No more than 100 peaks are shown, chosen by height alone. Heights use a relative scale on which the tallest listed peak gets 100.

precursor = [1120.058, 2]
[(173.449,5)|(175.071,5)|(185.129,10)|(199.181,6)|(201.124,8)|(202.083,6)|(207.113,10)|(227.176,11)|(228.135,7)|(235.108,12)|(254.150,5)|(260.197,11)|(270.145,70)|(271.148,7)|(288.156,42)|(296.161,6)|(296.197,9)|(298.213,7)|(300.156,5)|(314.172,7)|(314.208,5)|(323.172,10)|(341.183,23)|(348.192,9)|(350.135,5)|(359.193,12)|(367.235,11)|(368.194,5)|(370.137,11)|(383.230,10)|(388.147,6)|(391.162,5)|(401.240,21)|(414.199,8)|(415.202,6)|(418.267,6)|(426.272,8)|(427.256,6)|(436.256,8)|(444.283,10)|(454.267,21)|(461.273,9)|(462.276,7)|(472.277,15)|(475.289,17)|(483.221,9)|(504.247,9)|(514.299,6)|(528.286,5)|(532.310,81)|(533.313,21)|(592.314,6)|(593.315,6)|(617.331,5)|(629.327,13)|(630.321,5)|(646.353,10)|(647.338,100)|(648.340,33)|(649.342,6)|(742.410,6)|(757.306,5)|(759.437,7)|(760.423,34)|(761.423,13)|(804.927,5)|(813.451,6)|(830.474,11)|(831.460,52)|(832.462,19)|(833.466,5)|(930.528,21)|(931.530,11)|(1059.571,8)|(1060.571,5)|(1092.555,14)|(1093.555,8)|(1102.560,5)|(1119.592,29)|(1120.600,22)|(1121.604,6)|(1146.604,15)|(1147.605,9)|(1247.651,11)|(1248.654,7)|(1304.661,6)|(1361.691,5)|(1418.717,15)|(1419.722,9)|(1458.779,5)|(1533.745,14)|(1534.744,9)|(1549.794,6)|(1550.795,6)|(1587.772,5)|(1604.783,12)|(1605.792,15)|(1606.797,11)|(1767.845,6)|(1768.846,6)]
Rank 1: SSILAYADGNTSEVALN[+0.9840]GGGTLK (0.98)
PTMs: deamidation on N17
Calculated monoisotopic mass: 2238.1016 Da
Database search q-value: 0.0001
Taxon: Fusobacterium nucleatum
Precursor neutral mass: 2238.101 Da
Order not fixed by the main ion series: G20-T21, L22-K23
What each peak is:
647.338 → y7
532.310 → y6
270.145 → b3-H2O
831.460 → y9
288.156 → b3
760.423 → y8
648.340 → y7 iso1
401.240 → b4
533.313 → y6 iso1
454.267 → b5-H2O
930.528 → y10
832.462 → y9 iso1
475.289 → y5
1605.792 → y17 iso1
1146.604 → y12
472.277 → b5
1418.717 → y15
1533.745 → y16
629.327 → y7-H2O
761.423 → y8 iso1
1604.783 → y17
235.108 → internal-AY
260.197 → y2
1247.651 → y13
227.176 → internal-IL
1606.797 → y17 iso2
931.530 → y10 iso1
444.283 → a5
207.113 → internal-AY-CO
383.230 → b4-H2O
185.129 → internal-LA
1419.722 → y15 iso1
348.192 → internal-LAY
1534.744 → y16 iso1
1147.605 → y12 iso1
296.197 → internal-SIL-H2O
1059.571 → y11
201.124 → internal-SI
271.148 → b3-H2O iso1
1248.654 → y13 iso1
298.213 → internal-ILA
418.267 → y4
813.451 → y9-H2O
1768.846 → y18 iso1
514.299 → y6-H2O
742.410 → y8-H2O
1767.845 → y18
649.342 → y7 iso2
199.181 → internal-IL-CO
388.147 → internal-DGNT
617.331 → b6-H2O
300.156 → internal-EVA
175.071 → b2
1361.691 → y14
1060.571 → y11 iso1
350.135 → internal-YAD
833.466 → y9 iso2
314.208 → internal-SIL

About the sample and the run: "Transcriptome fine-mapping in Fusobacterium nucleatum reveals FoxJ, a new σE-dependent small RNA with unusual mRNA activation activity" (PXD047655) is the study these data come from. Sample organism: Fusobacterium nucleatum subsp. nucleatum ATCC 23726. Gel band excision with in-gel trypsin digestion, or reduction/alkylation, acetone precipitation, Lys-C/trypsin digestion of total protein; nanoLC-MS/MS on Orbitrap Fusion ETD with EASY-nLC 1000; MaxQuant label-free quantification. Recorded for this sample: strain: ATCC 23726; material: cells; genome: NZ_CP028109.1. The digestion used trypsin. These are HCD spectra acquired on Orbitrap Fusion.